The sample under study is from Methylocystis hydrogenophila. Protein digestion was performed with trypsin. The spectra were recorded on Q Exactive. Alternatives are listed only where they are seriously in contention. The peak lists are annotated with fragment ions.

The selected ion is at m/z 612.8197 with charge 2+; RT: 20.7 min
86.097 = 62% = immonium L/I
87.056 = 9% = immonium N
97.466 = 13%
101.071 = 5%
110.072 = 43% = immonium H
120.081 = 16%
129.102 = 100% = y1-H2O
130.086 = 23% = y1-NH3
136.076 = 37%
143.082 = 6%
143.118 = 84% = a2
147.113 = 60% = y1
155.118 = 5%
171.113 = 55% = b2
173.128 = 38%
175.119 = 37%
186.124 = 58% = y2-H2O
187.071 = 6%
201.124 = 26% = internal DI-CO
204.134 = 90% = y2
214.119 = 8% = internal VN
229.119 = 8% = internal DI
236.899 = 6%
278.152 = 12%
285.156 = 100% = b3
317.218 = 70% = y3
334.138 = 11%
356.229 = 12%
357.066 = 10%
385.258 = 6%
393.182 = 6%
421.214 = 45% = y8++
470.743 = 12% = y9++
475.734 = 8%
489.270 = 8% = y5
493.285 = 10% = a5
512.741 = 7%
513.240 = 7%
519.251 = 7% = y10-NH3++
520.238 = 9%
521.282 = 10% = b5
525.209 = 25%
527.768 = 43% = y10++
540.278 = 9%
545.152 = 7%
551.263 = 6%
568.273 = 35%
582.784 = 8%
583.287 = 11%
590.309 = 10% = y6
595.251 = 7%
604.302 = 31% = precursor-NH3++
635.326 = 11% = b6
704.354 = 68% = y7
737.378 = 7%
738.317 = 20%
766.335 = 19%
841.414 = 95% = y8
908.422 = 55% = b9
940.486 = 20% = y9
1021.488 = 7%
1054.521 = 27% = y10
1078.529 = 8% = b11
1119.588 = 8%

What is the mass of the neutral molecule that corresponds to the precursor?
(m/z − 1.00728) × 2 = 1223.625 Da.

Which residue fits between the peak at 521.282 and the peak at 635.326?
The difference is 114.044, which corresponds to asparagine (N), residue mass 114.043.

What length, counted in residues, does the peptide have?
12 amino acid residues.

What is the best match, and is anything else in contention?
AVNVHNTGDIGK
Confidence: confident

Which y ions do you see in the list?
y1, y2, y3, y5, y6, y7, y8, y9 and y10.

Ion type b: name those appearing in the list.
b2, b3, b5, b6, b9 and b11.

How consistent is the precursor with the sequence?
Calculated m/z: 612.8202; error: -0.8 ppm.